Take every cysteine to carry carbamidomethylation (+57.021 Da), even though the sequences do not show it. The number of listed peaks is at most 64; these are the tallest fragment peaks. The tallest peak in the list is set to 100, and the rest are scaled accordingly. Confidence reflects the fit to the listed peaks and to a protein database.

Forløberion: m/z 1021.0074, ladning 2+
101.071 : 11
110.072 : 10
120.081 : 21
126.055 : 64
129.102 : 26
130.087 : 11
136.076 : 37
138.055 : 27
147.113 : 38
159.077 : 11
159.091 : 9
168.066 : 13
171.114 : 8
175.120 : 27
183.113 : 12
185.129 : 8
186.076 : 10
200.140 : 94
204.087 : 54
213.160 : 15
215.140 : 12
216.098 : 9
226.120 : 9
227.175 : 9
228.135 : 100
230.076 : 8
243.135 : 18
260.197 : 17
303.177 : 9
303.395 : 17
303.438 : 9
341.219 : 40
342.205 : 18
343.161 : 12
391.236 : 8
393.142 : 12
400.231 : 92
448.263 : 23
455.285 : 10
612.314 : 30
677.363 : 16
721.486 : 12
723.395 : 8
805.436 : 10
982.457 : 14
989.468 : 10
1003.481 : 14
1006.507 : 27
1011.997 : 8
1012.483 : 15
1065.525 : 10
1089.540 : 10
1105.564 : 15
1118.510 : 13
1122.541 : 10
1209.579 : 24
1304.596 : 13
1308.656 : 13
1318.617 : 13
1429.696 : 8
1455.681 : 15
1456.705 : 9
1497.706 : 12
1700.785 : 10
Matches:
- NLIN[HexNAc]DYVSNQTQGMIK	0.55
- NLINDYVSN[HexNAc]QTQGMIK	0.30
- other	0.15
Too few site-determining ions to place the modification firmly.
From protein: Serine protease inhibitor A3K (Serpina3k, P07759) | Neutral mass: 2040.000 Da
Ion assignments for the leading candidate: 228.135 (b2); 200.140 (a2); 341.219 (b3); 147.113 (y1); 136.076 (imm(Y)); 1006.507 (y9); 129.102 (y1-18); 448.263 (y4); 260.197 (y2); 677.363 (y6); 1105.564 (y10); 1012.483 (precursor-17^2); 130.087 (y1-17); 101.071 (imm(Q)); 989.468 (y9-17); 805.436 (y7); 1122.541 (b8); 1700.785 (y13); 1011.997 (precursor-18^2); 391.236 (y3)

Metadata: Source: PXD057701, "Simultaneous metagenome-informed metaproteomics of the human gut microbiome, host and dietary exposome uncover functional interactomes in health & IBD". Species listed for the study: Homo sapiens and Mus musculus. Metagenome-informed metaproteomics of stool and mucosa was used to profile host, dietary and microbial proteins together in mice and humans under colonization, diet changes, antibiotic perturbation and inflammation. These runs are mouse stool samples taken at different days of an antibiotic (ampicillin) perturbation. The protease here was trypsin. Fragmentation used: HCD.